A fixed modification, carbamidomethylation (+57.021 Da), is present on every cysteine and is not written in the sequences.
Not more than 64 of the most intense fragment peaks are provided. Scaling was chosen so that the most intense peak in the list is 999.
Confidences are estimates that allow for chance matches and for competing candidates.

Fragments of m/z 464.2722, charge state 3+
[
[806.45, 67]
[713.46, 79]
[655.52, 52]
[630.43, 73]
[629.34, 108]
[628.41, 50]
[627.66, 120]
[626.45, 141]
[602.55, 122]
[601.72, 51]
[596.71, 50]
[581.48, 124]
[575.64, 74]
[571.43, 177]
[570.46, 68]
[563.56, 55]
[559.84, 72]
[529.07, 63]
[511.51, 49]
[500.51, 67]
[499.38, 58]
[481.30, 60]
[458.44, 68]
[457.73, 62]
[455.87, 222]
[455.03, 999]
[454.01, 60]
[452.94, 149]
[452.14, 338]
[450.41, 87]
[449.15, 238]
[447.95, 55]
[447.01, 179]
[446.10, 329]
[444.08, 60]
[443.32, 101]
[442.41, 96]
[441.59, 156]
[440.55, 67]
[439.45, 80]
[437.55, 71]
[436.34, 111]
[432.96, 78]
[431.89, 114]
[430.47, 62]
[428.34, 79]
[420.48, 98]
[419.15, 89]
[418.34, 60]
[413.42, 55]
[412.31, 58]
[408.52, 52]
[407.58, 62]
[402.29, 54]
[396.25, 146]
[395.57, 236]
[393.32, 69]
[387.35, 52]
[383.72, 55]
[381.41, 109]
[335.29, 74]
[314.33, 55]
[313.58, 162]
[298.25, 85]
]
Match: K(+8.01)LHELK(+8.01)PAEGSR(+10.01) 0.99
Mods: a heavy SILAC label on K1, a heavy SILAC label on K6 and a heavy SILAC label on R12
Matched intensity: 12%
Bonds covered: 6 of 11
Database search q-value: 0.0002
Protein match: Large ribosomal subunit protein uL15 (rplO, A6QJ73)
Protein positions: 2-13
Precursor neutral mass: 1389.795 Da
Assignments: 571.43 is y10^2 | 313.58 is y6^2 | 626.45 is y6 | 431.89 is b7^2 | 629.34 is b5 | 419.15 is y11^3 | 387.35 is b3

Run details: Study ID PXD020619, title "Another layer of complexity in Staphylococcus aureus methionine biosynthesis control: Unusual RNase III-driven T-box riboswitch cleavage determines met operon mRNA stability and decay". organism=Staphylococcus aureus subsp. aureus str. Newman. The protease here was trypsin. Ion dissociation was performed by CID. Fragments were measured at unit resolution, so match them within 0.5 m/z.